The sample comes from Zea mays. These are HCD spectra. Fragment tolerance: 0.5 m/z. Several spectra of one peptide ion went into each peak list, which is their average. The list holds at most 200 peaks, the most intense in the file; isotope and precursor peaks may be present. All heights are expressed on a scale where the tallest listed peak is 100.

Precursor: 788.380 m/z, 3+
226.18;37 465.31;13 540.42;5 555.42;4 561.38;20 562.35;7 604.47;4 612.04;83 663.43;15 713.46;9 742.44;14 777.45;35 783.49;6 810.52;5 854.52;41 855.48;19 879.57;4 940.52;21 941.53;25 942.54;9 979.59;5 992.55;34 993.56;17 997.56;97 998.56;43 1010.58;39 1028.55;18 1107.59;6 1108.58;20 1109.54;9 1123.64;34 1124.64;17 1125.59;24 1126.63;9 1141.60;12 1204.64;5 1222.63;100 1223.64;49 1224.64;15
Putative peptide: AANAHEFISSLPQGYDTTVGER - 90%
PTMs: none
Formula: C102H155N29O36
Theoretical neutral mass: 2362.1190 Da
Intensity explained: 82%
Bond coverage: 10 of 21
Residues the ladder does not order: A1-H5, E6-I8, D16-T17, T18-R22
Explained peaks: 561.38 y5 | 777.45 y7 | 940.52 y8 | 997.56 y9 | 1125.59 y10 | 1222.63 y11 | 612.04 y11++ | 465.31 b5 | 854.52 b8 | 941.53 b9 | 1028.55 b10 | 1141.60 b11 | 979.59 y9-H2O | 1107.59 y10-H2O | 1108.58 y10-NH3 | 1204.64 y11-H2O | 1010.58 b10-H2O | 1123.64 b11-H2O | 713.46 a7 | 855.48 b8 M+1 | 942.54 b9 M+1 | 998.56 y9 M+1 | 1109.54 y10-NH3 M+1 | 1124.64 b11-H2O M+1 | 1126.63 y10 M+1 | 1223.64 y11 M+1